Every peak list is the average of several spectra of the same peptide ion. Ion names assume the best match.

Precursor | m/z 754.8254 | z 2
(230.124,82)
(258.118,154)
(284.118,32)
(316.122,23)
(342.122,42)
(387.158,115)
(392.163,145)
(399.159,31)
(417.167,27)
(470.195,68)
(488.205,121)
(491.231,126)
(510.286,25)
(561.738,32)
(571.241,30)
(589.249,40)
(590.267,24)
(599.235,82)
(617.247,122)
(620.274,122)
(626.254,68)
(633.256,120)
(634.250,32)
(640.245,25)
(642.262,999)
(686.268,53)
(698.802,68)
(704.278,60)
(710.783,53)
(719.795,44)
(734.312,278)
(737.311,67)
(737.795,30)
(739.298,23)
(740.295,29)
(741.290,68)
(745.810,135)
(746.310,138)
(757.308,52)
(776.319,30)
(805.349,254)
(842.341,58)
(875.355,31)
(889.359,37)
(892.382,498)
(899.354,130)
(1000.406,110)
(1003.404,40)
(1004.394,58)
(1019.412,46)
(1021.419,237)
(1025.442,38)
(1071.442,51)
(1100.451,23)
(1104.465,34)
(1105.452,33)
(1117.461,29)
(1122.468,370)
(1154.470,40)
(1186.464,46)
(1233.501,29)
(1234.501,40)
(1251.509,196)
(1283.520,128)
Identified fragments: 392.163 -> y3 | 491.231 -> y4 | 620.274 -> y5 | 734.312 -> y6 | 805.349 -> y7 | 892.382 -> y8 | 1021.419 -> y9 | 1122.468 -> y10 | 561.738 -> y10 2+ | 1251.509 -> y11 | 626.254 -> y11 2+ | 258.118 -> b2 | 387.158 -> b3 | 488.205 -> b4 | 617.247 -> b5 | 704.278 -> b6 | 889.359 -> b8 | 1117.461 -> b10 | 875.355 -> y8-NH3 | 1003.404 -> y9-H2O | 1004.394 -> y9-NH3 | 1104.465 -> y10-H2O | 1105.452 -> y10-NH3 | 1233.501 -> y11-H2O | 710.783 -> y12-NH3 2+ | 470.195 -> b4-H2O | 599.235 -> b5-H2O | 686.268 -> b6-H2O | 757.308 -> b7-H2O | 230.124 -> a2 | 589.249 -> a5 | 745.810 -> precursor-H2O 2+ | 746.310 -> precursor-NH3 2+ | 316.122 -> internal-WE | 399.159 -> internal-WET-H2O | 417.167 -> internal-WET | 1234.501 -> y11-H2O M+1
Hits:
1) AWETESANEVC[+57.0215]GR (very strong)
Theoretical neutral mass: 1507.6362 Da; Explained intensity: 63%; Bond coverage: 9 of 12; Residues the ladder does not order: A1-W2, C11-R13

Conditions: The material is from Zea mays. Fragmentation | CID.